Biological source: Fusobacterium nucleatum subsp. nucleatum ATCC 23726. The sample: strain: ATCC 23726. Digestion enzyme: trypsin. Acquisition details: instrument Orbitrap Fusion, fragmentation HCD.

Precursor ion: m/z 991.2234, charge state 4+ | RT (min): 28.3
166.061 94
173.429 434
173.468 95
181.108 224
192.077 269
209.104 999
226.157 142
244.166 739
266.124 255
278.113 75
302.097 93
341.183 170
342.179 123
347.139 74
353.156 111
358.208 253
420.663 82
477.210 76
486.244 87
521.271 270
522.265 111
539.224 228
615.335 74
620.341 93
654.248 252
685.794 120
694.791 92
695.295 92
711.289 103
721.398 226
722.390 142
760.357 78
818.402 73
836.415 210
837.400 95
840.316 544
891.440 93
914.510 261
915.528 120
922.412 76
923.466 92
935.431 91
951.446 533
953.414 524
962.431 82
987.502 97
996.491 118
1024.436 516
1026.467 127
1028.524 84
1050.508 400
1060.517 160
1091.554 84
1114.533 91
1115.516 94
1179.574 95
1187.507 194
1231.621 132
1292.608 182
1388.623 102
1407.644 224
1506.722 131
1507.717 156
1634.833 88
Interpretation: AHGSGEN[Deamidated]GEIAYNSLNNIKEEVKVDNQVDDTVYNPK
Probability correct: 98%
Modifications: deamidation on N7
Theoretical neutral mass: 3960.8613 Da
Precursor mass error: +0.8 ppm
Share of listed intensity explained: 73%
Backbone bonds with an ion: 24 of 35
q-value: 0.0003
Taxon: Fusobacterium nucleatum
Interpreted peaks: 181.108: a2, 209.104: b2, 226.157: y2-H2O, 244.166: y2, 266.124: b3, 278.113: int(YN), 302.097: int(GEN[Deamidated]), 341.183: y3-NH3, 342.179: int(LNN), 347.139: b8-H2O 2+, 353.156: b4, 358.208: y3, 420.663: b9 2+, 477.210: b10 2+, 521.271: y4, 539.224: b6, 620.341: y5, 654.248: b7, 685.794: b14-H2O 2+, 694.791: b14 2+, 695.295: b14 2+ iso1, 721.398: y6, 818.402: y7-H2O, 836.415: y7, 840.316: b9, 951.446: y8, 953.414: b10, 996.491: y17 2+, 1024.436: b11, 1050.508: y9, 1060.517: y18 2+, 1187.507: b12, 1292.608: y11, 1407.644: y12, 1506.722: y13, 1507.717: y13 iso1, 1634.833: y14